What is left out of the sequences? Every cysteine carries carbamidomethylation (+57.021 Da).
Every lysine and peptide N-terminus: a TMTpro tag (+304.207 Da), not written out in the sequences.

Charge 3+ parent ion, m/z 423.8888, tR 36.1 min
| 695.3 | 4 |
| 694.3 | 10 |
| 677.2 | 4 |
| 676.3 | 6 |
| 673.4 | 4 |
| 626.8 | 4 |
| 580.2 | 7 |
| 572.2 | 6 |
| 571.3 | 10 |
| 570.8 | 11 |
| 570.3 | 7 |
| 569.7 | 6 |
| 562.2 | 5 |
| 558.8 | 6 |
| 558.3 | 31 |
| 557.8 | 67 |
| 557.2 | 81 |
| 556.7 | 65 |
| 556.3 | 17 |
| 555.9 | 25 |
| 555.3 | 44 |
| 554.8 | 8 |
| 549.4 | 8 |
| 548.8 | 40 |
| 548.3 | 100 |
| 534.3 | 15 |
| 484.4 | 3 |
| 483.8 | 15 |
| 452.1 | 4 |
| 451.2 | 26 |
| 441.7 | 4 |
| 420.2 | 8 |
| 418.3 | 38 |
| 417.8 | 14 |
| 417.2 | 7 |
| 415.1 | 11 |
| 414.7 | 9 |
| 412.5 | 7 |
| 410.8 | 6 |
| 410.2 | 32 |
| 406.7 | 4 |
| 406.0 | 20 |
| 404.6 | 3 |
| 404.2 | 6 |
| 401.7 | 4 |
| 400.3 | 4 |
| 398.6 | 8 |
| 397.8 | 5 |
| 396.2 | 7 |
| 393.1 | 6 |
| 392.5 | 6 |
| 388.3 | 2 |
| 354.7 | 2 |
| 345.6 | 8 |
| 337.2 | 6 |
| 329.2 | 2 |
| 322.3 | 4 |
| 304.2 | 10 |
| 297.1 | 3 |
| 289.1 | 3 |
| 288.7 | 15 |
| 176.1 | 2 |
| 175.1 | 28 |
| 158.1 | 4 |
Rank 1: DRNEFER, very high, 99%
PTMs: only the fixed ones
Chemical formula: C47[13C]7H85N15[15N]2O18
Error: +0.9 ppm
Matched intensity: 32%
Cleavages seen: 6 of 6
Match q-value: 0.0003
Source protein: Membrane protein insertase YidC (KY5_4060c, A0A291QBY2)
Position in protein: 301-307
Organism: Streptomyces formicae
Residues the ladder does not order: none
Matched peaks: [(175.1, "y1"), (304.2, "y2"), (451.2, "y3"), (580.2, "y4"), (694.3, "y5"), (420.2, "b1"), (288.7, "b2(2+)"), (410.2, "b4(2+)"), (483.8, "b5(2+)"), (548.3, "b6(2+) or a2"), (418.3, "parent-H2O(3+)"), (452.1, "y3 isotope"), (695.3, "y5 isotope")]

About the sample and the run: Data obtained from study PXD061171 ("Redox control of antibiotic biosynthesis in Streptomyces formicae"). Sampled organism(s): Streptomyces formicae. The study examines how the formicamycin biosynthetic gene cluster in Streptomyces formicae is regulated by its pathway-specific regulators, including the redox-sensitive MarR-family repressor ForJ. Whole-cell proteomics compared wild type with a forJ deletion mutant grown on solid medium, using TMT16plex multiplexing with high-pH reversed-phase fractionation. Sample details: material: whole-cell biomass; medium: SFM agar; time: 5 days growth. The digestion used trypsin. Data were collected with CID fragmentation on Orbitrap Eclipse. Fragments were measured at unit resolution, so match them within 0.5 m/z.